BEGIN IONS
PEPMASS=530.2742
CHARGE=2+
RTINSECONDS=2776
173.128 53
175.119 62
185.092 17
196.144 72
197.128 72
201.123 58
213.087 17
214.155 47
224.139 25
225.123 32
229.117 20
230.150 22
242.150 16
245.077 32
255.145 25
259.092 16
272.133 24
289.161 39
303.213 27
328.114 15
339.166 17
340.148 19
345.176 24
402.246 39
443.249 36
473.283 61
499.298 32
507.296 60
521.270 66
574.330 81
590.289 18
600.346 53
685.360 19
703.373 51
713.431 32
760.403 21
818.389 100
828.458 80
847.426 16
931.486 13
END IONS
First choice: QLDETAINR (99%)
Modifications: none
Chemical formula: C43H74N14O17
Theoretical neutral mass: 1058.5356 Da
Error: -1.7 ppm
Explained intensity: 47%
Backbone bonds with an ion: 8 of 8
Organism: Ruegeria pomeroyi
Measured neutral mass: 1058.534 Da
Order not fixed by the main ion series: none
Peak assignments:
y1: 175.12
y2: 289.16
y3: 402.25
y4: 473.28
y5: 574.33
y6: 703.37
y8: 931.49
b2: 242.15
y2-NH3: 272.13
y6-H2O: 685.36
b2-H2O: 224.14
b2-NH3: 225.12
b3-H2O: 339.17
b3-NH3: 340.15
a2: 214.16
p-H2O 2+: 521.27
internal LD-CO: 201.12
internal LD: 229.12
internal DE: 245.08
Probably mixed in: TKDITGGLPR (2+), giving b2 230.15, b3 345.18, y5 499.30, y6 600.35, y7 713.43, y8 828.46

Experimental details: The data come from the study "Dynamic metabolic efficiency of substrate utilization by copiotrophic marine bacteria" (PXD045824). Organisms in this study: Alteromonas macleodii and Ruegeria pomeroyi DSS-3. Conditions of this sample: strain: DSS-3; material: cells; medium: glucose + acetate. Cleaved with trypsin. Spectrometer: Orbitrap Fusion.